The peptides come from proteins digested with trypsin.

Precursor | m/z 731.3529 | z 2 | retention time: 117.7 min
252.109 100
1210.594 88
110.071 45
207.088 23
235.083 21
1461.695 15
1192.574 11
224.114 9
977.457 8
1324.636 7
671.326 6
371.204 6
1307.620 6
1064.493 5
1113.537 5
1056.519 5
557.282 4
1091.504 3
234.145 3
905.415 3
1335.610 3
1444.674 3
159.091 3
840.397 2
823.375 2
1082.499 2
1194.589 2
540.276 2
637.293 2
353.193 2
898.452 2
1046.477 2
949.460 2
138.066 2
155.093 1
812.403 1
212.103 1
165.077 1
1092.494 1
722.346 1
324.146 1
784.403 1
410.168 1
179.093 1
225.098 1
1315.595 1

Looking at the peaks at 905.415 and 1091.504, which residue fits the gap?
Observed difference: 186.089. Matching residue: tryptophan (W). Residue mass: 186.079.

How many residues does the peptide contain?
13 residues.

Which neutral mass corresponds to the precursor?
The calculation (m/z − 1.00728) × 2 returns 1460.691 Da.

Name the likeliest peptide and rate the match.
HNPGGTNINWHSK
Est. probability: 0.99

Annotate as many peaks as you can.
234.145 y2 | 371.204 y3 | 557.282 y4 | 671.326 y5 | 784.403 y6 | 898.452 y7 | 1056.519 y9 | 1113.537 y10 | 1210.594 y11 | 1324.636 y12 | 252.109 b2 | 905.415 b9 | 1091.504 b10 | 1315.595 b12 | 353.193 y3-H2O | 1192.574 y11-H2O | 1307.620 y12-NH3 | 235.083 b2-NH3 | 224.114 a2 | 722.346 precursor-H2O++ | 1461.695 precursor | 207.088 HS-H2O internal | 212.103 NP internal | 225.098 HS internal | 324.146 WH internal | 540.276 PGGTNI internal | 110.071 immonium H | 159.091 immonium W